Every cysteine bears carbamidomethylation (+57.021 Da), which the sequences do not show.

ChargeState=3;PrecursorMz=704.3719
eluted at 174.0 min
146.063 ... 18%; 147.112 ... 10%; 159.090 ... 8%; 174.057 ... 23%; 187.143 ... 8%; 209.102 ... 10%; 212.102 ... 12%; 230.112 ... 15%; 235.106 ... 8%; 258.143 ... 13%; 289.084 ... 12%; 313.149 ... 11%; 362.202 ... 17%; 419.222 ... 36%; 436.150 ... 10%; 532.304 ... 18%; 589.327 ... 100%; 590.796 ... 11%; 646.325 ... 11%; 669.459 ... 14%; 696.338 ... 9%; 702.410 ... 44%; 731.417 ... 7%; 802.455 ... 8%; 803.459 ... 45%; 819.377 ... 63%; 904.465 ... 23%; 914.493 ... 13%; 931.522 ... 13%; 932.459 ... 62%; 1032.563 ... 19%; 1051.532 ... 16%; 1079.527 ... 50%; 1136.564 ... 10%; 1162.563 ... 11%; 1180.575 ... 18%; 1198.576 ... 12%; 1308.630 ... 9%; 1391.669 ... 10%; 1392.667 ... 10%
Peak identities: a1+ 146.063 | y1+ 147.112 | b1+ 174.057 | int. TQ-H2O 212.102 | int. TQ 230.112 | y2-NH3+ 258.143 | b2+ 289.084 | y3+ 362.202 | y4+ 419.222 | b3+ 436.150 | y5+ 532.304 | y6+ 589.327 | b9++ 590.796 | b11-H2O++ 696.338 | y7+ 702.410 | y8+ 803.459 | b6+ 819.377 | a7+ 904.465 | y9-NH3+ 914.493 | y9+ 931.522 | b7+ 932.459 | y10+ 1032.563 | a8+ 1051.532 | b8+ 1079.527 | b9-H2O+ 1162.563 | b9+ 1180.575 | b10+ 1308.630 | b11-H2O+ 1391.669 | b11-H2O+ iso1 1392.667
Putative peptide: [+42.0106]-MDFLRNLFTQTLGLGSQK - 0.99
PTMs: acetylation on the N-terminus | Formula: C94H151N25O28S | Monoisotopic mass: 2110.0881 Da | Precursor mass error: +2.7 ppm | Explained intensity: 87% | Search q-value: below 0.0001 | Source protein: NAD-dependent protein deacetylase sirtuin-2 (Sirt2, Q8VDQ8) | Taxon: Mus musculus | Order taken from the database: L4-N6, S16-Q17

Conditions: Species of origin: Mus musculus. Conditions of this sample: genotype: wild type. Proteolysis: trypsin. Data were collected with HCD fragmentation on Q Exactive Plus.